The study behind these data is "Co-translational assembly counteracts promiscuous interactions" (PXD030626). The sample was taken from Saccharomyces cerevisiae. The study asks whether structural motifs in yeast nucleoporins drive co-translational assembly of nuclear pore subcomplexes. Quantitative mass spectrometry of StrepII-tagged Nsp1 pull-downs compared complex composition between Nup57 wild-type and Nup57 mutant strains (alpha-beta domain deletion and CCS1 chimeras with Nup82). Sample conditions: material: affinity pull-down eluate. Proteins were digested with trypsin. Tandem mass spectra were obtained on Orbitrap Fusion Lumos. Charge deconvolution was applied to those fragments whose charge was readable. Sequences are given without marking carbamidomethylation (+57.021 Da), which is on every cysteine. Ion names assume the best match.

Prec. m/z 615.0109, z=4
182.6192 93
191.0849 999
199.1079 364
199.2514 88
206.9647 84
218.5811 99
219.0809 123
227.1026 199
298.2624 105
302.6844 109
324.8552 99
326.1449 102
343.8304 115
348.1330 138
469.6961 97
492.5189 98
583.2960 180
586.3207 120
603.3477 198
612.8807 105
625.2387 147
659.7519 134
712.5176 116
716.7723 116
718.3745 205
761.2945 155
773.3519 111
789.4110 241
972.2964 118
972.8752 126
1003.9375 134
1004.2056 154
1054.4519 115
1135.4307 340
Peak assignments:
603.35 y(5)
718.37 y(6)
789.41 y(7)
219.08 b(2)
586.32 y(5)-NH3
191.08 a(2)
326.14 internal SHT
Interpretation: SMPEDESHTSHDNSNADQNTLK
Conf.: 0.60
Runners-up: another sequence or form, 0.40